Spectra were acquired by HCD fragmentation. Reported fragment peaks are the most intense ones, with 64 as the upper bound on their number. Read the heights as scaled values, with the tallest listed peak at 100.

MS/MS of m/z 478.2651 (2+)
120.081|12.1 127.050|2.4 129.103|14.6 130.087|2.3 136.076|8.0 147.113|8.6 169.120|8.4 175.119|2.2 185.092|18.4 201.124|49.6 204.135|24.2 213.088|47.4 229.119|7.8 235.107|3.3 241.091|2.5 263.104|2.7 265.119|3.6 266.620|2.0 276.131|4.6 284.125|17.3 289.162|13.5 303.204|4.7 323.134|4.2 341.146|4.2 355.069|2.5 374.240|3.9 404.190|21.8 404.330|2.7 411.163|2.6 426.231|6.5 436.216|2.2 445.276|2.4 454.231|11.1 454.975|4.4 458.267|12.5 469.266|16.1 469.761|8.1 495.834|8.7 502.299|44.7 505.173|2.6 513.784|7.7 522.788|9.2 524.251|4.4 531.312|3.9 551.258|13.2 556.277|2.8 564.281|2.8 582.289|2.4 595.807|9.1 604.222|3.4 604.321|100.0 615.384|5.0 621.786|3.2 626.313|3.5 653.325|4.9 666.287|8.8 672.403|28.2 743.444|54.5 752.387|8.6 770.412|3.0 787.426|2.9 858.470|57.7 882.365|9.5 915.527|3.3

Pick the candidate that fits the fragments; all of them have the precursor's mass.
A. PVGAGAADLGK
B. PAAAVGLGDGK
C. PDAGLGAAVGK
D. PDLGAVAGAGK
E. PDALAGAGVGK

Result: C, PDAGLGAAVGK. Matched b and y ions: 4 for A, 5 for B, 17 for C, 8 for D and 10 for E.

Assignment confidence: very high, 99%
Fragment matches: y10+ at 858.47, y9+ at 743.44, b2+ at 213.09, y6+ at 502.30, y8+ at 672.40, y2+ at 204.14, a2+ at 185.09, b3+ at 284.13, y1-H2O+ at 129.10, b5+ at 454.23, b9+ at 752.39, y1+ at 147.11, y7+ at 615.38, b8+ at 653.33, y3+ at 303.20, b4+ at 341.15, b4-H2O+ at 323.13, y4+ at 374.24, b7-H2O+ at 564.28, b7+ at 582.29, y5+ at 445.28, y1-NH3+ at 130.09, b5-H2O+ at 436.22